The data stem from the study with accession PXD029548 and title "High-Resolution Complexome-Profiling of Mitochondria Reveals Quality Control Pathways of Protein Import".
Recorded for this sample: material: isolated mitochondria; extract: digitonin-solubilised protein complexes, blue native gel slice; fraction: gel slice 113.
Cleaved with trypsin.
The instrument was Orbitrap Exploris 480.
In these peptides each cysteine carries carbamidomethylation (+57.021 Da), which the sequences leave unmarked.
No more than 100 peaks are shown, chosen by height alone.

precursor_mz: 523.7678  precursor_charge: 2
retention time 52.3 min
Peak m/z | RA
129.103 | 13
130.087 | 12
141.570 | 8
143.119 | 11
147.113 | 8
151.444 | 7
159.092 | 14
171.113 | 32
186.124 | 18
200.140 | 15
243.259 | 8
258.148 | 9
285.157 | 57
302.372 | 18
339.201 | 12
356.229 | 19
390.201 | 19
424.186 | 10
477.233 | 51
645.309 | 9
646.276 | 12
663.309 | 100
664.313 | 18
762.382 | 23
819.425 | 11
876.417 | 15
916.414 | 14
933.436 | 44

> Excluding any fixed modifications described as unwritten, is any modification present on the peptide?
None.

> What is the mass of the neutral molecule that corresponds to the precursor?
Neutral mass: 1045.521 Da; formula: (m/z − 1.00728) × 2.

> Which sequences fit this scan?
LGNVWSNEK
Estimated probability: 0.99

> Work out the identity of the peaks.
- y1-H2O, 129.103
- y1-NH3, 130.087
- a2, 143.119
- y1, 147.113
- imm(W), 159.092
- b2, 171.113
- y2-H2O, 258.148
- b3, 285.157
- y3, 390.201
- y4, 477.233
- y5-H2O, 645.309
- y5-NH3, 646.276
- y5, 663.309
- y5 13C, 664.313
- y6, 762.382
- y7, 876.417
- y8-NH3, 916.414
- y8, 933.436

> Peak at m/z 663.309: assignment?
Peak m/z 663.309 -> y5: the last 5 residues (WSNEK), charge 1+.